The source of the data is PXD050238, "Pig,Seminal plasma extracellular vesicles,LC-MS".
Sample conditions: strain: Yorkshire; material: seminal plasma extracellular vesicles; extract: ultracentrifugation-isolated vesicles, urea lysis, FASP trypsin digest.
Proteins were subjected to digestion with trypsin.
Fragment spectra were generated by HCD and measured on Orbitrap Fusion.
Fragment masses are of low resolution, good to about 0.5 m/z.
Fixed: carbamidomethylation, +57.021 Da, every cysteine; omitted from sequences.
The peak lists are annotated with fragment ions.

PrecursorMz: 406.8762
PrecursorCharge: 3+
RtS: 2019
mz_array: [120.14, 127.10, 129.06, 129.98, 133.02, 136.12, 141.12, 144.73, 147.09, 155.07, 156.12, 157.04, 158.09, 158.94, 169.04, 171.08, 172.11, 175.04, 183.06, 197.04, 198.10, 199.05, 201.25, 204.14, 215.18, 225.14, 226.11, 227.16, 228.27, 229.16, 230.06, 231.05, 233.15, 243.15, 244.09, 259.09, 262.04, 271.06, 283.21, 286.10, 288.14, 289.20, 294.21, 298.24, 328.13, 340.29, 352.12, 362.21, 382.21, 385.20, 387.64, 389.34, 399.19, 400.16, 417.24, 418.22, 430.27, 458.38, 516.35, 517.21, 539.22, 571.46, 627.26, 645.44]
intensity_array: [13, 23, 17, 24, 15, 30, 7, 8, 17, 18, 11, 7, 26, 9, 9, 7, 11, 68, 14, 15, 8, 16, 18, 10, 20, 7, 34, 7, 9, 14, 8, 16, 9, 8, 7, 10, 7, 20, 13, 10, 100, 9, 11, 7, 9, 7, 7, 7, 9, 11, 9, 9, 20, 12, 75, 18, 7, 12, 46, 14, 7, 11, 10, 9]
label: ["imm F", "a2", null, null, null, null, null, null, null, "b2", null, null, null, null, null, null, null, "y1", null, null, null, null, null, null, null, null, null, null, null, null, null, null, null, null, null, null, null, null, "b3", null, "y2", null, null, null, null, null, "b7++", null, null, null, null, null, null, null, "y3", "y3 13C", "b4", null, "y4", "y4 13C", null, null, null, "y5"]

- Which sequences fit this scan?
  GPQFGSEVELR [almost certain]

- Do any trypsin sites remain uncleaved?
  Missed cleavages: none.

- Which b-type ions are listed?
  b2, b3, b4 and b7.

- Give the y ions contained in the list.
  y1, y2, y3, y4 and y5.